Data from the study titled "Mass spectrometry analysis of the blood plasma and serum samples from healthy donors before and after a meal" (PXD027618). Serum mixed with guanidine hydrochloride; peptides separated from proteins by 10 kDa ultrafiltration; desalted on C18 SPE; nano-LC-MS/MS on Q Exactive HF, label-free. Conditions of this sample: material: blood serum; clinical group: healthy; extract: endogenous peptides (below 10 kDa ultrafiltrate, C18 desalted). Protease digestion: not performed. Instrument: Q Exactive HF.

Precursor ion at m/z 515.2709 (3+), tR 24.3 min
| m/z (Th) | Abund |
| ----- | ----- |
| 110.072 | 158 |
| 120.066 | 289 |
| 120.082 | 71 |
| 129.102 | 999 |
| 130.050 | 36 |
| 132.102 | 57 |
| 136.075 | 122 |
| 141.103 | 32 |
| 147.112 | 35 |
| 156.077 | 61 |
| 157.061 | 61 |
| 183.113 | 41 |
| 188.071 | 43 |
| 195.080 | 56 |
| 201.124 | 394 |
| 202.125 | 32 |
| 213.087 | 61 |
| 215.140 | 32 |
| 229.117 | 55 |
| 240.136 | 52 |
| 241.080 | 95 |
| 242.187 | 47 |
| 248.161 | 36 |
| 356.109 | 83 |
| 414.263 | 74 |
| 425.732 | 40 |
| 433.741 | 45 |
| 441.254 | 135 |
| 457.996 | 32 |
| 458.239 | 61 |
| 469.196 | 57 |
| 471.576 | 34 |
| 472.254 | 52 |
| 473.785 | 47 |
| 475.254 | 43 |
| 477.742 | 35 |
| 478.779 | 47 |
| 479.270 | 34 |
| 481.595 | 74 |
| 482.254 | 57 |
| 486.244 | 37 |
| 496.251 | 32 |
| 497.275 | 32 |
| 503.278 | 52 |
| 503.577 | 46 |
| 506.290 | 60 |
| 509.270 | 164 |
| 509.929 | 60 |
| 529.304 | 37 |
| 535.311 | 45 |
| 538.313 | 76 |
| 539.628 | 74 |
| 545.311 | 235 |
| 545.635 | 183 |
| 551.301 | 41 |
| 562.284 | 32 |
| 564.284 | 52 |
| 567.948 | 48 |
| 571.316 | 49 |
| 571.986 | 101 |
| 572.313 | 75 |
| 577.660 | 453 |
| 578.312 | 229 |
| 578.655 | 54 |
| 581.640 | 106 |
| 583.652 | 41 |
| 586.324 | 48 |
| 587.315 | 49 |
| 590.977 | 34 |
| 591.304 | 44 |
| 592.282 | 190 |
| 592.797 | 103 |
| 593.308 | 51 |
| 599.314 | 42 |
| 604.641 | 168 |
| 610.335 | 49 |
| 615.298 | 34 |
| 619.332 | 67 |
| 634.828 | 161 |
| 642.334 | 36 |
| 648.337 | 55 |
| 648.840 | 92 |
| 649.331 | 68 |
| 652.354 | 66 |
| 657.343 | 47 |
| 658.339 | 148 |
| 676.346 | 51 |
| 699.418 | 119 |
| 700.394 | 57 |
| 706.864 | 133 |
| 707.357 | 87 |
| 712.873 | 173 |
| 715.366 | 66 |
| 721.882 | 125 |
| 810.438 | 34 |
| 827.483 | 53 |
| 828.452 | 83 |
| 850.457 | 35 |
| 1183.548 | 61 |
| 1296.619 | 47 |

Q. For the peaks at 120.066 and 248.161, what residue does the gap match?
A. The interval measures 128.095 and matches lysine (K), residue mass 128.095.

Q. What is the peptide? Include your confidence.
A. (-17.03)-QEDLEKTRAELKT, 0.99

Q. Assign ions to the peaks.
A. y1 120.066; a2 213.087; b2 241.080; y2 248.161; b3 356.109; b4 469.196; y8²⁺ 473.785; parent-H2O³⁺ 509.270; y9-H2O²⁺ 529.304; y9²⁺ 538.313; b10²⁺ 592.282; y11²⁺ 652.354; y6-H2O 699.418; y6-NH3 700.394; b12²⁺ 712.873; b10 1183.548; b11 1296.619

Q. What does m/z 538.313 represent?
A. What appears at m/z 538.313 is y9²⁺, namely the last 9 residues (EKTRAELKT), charge 2+.

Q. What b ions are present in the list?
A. b2, b3, b4, b10, b11 and b12.